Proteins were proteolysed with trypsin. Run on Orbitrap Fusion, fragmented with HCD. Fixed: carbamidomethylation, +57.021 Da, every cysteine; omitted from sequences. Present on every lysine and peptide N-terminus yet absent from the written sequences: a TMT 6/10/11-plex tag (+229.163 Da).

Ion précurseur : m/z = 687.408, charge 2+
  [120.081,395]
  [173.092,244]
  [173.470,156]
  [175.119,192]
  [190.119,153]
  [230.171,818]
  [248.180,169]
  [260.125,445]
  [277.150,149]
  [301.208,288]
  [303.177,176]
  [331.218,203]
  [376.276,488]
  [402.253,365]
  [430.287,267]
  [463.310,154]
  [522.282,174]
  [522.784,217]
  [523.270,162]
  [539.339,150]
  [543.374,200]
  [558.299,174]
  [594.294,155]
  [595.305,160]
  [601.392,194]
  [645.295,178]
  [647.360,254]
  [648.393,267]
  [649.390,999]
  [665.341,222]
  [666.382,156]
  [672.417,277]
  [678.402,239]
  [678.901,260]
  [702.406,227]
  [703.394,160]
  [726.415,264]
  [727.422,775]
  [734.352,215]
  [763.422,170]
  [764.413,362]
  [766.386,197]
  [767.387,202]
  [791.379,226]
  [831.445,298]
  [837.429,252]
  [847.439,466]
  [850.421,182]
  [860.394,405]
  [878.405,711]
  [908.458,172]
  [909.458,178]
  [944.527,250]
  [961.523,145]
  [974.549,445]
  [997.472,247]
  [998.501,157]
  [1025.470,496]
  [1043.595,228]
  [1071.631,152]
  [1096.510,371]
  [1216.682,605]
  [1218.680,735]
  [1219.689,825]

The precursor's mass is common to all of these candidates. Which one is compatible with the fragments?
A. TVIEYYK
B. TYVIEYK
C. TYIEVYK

A
Matching the b and y ions to the spectrum gives 10 for A, 4 for B and 4 for C.

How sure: firm, 99%
Peaks accounted for: 376.276 y1, 539.339 y2, 702.406 y3, 831.445 y4, 944.527 y5, 1043.595 y6, 331.218 b1, 430.287 b2, 543.374 b3, 672.417 b4, 678.402 precursor-H2O^2, 678.901 precursor-NH3^2, 230.171 tag ion